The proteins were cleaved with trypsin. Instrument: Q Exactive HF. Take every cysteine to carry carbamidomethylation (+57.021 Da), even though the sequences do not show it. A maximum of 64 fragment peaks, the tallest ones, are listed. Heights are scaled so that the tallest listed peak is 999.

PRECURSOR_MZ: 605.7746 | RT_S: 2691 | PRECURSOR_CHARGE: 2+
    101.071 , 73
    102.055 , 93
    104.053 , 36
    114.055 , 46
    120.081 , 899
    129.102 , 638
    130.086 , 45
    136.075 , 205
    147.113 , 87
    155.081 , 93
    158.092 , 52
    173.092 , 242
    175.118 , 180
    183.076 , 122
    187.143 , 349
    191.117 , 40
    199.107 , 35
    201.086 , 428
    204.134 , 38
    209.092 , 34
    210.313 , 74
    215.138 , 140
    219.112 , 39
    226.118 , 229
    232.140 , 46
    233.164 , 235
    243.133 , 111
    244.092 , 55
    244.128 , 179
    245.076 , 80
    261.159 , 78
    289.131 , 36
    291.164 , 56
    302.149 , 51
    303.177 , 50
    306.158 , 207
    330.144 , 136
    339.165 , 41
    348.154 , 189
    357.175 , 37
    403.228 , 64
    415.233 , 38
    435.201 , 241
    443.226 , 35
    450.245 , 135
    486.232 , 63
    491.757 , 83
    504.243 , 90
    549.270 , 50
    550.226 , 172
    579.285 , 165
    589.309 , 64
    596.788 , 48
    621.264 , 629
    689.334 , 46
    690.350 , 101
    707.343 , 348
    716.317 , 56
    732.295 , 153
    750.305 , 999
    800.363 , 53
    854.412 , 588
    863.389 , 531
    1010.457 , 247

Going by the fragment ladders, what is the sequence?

The precursor, m/z 605.7746 with charge state 2+, has neutral mass 1209.535 Da.

Take water plus a proton (19.018) as the start and read the y series from the C-terminus:
y1 175.118: +156.100 = R
y2 306.158: +131.040 = M
y3 435.201: +129.043 = E
y4 550.226: +115.025 = D
y5 621.264: +71.038 = A
y6 750.305: +129.041 = E
y7 863.389: +113.084 = L/I
y8 1010.457: +147.068 = F
From the end of the y ladder to the whole peptide (MH+): 200.08 = a gap that could be A + E

b ladder from the N-terminus, baseline proton = 1.007:
b2 201.086: +200.079 = a gap that could be A + E
b3 348.154: +147.068 = F

These steps get as far as <gap 200.079>FLEADEMR, leaving the gaps open. Any L could be I.

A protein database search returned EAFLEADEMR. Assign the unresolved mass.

200.079 = EA (calculated 200.080)
Total: 1209.534 Da calculated, 1209.535 Da from the precursor.

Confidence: 99%
Assigned peaks:
* 102.055 = a1
* 104.053 = M immonium
* 120.081 = F immonium
* 158.092 = y1-NH3
* 173.092 = a2
* 175.118 = y1
* 183.076 = b2-H2O
* 191.117 = int AF-CO
* 201.086 = b2
* 215.138 = int LE-CO
* 219.112 = int AF
* 233.164 = int FL-CO
* 243.133 = int LE
* 245.076 = int DE
* 261.159 = int FL
* 289.131 = y2-NH3
* 306.158 = y2
* 330.144 = b3-H2O
* 348.154 = b3
* 435.201 = y3
* 443.226 = b4-H2O
* 550.226 = y4
* 621.264 = y5
* 732.295 = y6-H2O
* 750.305 = y6
* 863.389 = y7
* 1010.457 = y8